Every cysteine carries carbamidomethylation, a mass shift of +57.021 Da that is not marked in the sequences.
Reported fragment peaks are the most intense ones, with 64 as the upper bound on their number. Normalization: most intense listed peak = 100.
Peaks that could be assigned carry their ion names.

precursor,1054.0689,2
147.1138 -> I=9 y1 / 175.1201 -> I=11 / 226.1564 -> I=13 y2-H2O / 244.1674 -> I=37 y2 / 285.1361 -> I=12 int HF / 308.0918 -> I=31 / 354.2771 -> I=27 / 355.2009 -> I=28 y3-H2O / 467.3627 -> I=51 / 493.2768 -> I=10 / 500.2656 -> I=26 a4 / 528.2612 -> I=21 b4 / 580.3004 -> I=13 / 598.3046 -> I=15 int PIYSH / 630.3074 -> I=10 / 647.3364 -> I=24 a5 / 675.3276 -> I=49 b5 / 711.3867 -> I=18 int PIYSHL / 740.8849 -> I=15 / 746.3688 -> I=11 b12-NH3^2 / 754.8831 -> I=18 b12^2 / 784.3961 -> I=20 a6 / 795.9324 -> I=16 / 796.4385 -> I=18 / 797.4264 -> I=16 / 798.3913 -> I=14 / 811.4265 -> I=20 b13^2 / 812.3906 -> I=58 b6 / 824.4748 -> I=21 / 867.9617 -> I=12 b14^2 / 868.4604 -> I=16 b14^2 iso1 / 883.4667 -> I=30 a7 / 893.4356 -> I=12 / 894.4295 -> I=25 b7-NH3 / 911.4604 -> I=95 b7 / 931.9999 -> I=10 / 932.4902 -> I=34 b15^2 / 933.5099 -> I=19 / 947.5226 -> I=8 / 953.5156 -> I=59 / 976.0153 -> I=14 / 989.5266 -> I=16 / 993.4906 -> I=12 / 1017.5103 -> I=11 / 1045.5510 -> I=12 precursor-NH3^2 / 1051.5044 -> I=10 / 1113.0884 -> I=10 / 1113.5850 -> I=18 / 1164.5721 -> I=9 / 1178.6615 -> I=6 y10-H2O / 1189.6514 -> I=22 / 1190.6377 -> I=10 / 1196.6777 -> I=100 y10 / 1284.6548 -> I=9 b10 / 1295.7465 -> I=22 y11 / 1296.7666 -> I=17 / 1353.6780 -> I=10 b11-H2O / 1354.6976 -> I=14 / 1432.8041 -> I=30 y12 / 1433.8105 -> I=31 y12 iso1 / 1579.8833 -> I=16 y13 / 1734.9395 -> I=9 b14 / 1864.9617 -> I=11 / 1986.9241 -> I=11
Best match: IYNHFHVPIYSHLLEPK
ID confidence: 0.99
PTMs: none
Elemental formula: C102H147N25O24
Monoisotopic mass: 2106.1051 Da
Explained intensity: 61%
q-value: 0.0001
Protein: Hemelipoglycoprotein, putative (IscW_ISCW012424, B7QGE3)
Observed mass: 2106.123 Da
Residues the ladder does not order: I1-H4, P8-Y10, S11-H12

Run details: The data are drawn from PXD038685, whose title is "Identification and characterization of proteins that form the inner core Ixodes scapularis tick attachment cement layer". The study covers Ixodes scapularis and Oryctolagus cuniculus. The study identifies proteins forming the inner core layer of Ixodes scapularis attachment cement, aiming to find targets whose disruption would prevent tick feeding. Cement was isolated by laser-capture microdissection from cryosections of rabbit skin biopsies at sites where adult female ticks had been attached for 6 h or 24 h, and proteins were identified by LC-MS/MS, with unfed tick mouthparts used for comparison. The sample: extract: urea protein extract, trypsin digest. Digested with trypsin. The mass spectrometer used for acquisition was Q Exactive HF.